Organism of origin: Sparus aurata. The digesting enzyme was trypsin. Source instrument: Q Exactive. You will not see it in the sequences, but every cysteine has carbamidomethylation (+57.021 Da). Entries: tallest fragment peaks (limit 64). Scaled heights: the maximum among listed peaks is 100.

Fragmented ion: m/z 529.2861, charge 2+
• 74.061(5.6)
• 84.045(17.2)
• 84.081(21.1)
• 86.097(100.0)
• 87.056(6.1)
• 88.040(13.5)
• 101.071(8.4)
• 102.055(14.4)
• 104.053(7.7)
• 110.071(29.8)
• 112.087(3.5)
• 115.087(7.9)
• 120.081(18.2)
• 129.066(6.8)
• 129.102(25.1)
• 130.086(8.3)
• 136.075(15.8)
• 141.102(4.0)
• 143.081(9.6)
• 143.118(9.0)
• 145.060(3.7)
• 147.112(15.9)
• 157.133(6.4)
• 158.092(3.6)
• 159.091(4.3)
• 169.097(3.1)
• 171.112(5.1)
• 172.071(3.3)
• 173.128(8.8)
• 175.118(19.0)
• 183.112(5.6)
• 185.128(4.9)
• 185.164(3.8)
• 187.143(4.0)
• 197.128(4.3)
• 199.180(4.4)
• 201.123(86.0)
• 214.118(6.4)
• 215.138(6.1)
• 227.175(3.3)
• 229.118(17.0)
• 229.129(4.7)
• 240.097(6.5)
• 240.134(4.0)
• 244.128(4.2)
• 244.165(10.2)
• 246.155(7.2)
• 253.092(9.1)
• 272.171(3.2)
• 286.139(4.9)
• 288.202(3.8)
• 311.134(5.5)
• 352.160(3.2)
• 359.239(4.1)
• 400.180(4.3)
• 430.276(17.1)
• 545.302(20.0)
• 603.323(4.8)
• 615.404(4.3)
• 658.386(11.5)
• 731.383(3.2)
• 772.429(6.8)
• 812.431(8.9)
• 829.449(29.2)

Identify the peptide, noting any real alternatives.
DLGNLDAIAR
Estimated probability: 0.99

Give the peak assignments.
y1 at 175.118; y2 at 246.155; y3 at 359.239; y4 at 430.276; y5 at 545.302; y6 at 658.386; y7 at 772.429; y8 at 829.449; b2 at 229.118; b3 at 286.139; b4 at 400.180; y1-17 at 158.092; y2-17 at 229.129; y8-17 at 812.431; a1 at 88.040; a2 at 201.123; internal LG-28 at 143.118; internal AI-28 at 157.133; internal LG at 171.112; internal GN at 172.071; internal AI at 185.128; imm. L/I at 86.097; imm. N at 87.056; imm. R-17 at 112.087

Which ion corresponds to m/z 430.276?
m/z 430.276 is labelled y4, which refers to the last 4 residues (AIAR), charge 1+.